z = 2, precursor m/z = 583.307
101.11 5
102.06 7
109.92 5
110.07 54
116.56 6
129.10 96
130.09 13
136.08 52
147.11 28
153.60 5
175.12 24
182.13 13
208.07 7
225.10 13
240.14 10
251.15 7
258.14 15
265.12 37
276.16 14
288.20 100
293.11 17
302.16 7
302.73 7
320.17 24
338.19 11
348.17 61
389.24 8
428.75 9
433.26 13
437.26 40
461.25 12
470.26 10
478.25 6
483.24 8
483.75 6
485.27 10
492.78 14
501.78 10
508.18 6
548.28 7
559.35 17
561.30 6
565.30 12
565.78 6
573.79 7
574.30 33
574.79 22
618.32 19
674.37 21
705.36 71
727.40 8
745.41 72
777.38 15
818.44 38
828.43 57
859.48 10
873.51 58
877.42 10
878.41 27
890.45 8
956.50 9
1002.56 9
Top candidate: YEKADGILEK (probable)
Mods: none
Elemental formula: C52H84N12O18
Theoretical neutral mass: 1164.6027 Da
Backbone bonds with an ion: 8 of 9
Residues the ladder does not order: G6-I7
Matched peaks:
ion	m/z
y1	147.11
y2	276.16
y3	389.24
y5	559.35
y6	674.37
y7	745.41
y8	873.51
y8++	437.26
y9	1002.56
y9++	501.78
b2	293.11
b7	777.38
b8	890.45
y1-H2O	129.10
y1-NH3	130.09
y2-H2O	258.14
y7-H2O	727.40
y8-NH3++	428.75
y9-H2O++	492.78
a2	265.12
precursor-H2O++	574.30
precursor-NH3++	574.79
imm. K	101.11
imm. E	102.06
imm. Y	136.08

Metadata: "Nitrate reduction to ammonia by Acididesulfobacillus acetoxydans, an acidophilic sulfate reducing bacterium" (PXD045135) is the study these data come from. Sample origin: Acididesulfobacillus acetoxydans. Sample details: strain: DSM 29876; material: cells; medium: anoxic basal medium with glycerol and yeast extract; time: mid-exponential phase; treatment: nitrate as electron acceptor (20 mM nitrate). Digestion: trypsin. Fragmentation by HCD; spectra measured on Orbitrap Exploris 480.